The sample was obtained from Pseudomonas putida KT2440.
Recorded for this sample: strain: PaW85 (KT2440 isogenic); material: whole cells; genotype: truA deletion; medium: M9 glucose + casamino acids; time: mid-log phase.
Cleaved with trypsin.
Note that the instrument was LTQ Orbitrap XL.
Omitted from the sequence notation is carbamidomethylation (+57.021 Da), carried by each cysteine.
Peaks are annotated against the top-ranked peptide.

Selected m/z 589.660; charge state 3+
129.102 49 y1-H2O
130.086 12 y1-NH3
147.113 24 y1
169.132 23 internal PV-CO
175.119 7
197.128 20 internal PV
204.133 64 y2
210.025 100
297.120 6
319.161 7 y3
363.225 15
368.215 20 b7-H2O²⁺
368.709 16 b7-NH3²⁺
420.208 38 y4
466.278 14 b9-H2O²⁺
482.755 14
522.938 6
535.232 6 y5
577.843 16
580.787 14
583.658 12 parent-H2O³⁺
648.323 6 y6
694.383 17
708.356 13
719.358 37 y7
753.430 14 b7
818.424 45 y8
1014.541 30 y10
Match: GRVKPNTPVVAIDTDGK
Reliability: 90%
Also possible: none found
Molecular formula: C76H131N23O25
Calculated monoisotopic mass: 1765.9686 Da
Matched intensity: 68%
Bonds covered: 9 of 16
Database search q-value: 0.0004
Neutral mass: 1765.958 Da
Order not shown by the fragments: G1-T7, P8-V9